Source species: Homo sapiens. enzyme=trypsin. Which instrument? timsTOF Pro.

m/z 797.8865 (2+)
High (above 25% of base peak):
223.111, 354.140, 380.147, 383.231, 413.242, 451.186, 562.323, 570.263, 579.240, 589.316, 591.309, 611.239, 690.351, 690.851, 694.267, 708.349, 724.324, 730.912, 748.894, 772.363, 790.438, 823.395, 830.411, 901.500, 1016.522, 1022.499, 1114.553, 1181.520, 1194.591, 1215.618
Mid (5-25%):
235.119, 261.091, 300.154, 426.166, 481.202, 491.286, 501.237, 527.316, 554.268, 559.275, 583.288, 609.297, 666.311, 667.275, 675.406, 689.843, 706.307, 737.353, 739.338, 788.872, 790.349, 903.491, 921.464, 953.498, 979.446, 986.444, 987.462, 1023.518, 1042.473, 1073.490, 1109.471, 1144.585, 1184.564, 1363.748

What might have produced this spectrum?
SYEAQDPEIASLSGK
P(correct): 99%

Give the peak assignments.
491.29	y(5)
562.32	y(6) +A
675.41	y(7) +I
901.50	y(9) +PE
1016.52	y(10) +D
1144.59	y(11) +Q
1215.62	y(12) +A
380.15	b(3) +SYE
451.19	b(4) +A
579.24	b(5) +Q
694.27	b(6) +D
223.11	a(2)
788.87	p-H2O++